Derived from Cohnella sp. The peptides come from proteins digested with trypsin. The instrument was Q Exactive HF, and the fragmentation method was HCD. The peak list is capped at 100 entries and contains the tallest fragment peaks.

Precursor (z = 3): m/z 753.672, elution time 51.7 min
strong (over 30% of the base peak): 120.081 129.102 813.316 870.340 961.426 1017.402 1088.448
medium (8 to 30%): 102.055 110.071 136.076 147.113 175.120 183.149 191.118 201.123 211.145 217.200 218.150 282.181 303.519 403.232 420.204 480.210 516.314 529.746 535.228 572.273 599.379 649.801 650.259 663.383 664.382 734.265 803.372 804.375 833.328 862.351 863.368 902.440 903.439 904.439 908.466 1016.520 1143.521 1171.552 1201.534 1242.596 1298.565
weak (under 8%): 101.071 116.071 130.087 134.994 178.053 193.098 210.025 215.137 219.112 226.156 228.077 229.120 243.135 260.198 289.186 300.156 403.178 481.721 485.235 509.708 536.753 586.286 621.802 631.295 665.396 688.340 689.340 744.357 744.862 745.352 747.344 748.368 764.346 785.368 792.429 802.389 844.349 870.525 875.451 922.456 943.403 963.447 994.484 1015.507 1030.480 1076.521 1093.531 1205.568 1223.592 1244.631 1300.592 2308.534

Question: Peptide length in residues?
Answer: It contains 20 residues.

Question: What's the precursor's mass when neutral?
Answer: Subtract 1.00728 from the m/z and multiply the result by 3: 2257.994 Da.

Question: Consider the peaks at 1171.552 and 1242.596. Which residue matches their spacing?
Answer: They sit 71.044 apart, and that matches alanine (A) (residue mass 71.037).

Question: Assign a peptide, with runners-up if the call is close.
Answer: KPGGDYEDVPLAFGYDDNMR 99%

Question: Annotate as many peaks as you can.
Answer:
ion	m/z
y1	175.12
y3	420.20
y4	535.23
y5	650.26
y6	813.32
y7	870.34
y8	1017.40
y9	1088.45
y10	1201.53
y11	1298.57
y11 2+	649.80
b2	226.16
b7	747.34
b8	862.35
b9	961.43
b10 2+	529.75
b11	1171.55
b11 2+	586.29
b12	1242.60
b12 2+	621.80
y3-NH3	403.18
b5-H2O 2+	219.11
b8-H2O	844.35
b9-H2O	943.40
int(PL-CO)	183.15
int(PL)	211.15
int(PLA)	282.18
immonium E	102.06
immonium F	120.08
immonium Y	136.08

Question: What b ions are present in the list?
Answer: b2, b7, b8, b9, b10, b11 and b12.

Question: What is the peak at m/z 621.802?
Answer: m/z 621.802: b12 2+, the first 12 residues (KPGGDYEDVPLA), charge 2+.

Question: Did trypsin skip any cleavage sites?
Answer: None were missed.

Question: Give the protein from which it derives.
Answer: Gfo/Idh/MocA family oxidoreductase (KB449_21185, A0ABT6TKY3, Cohnella hashimotonis), residues 282 to 301.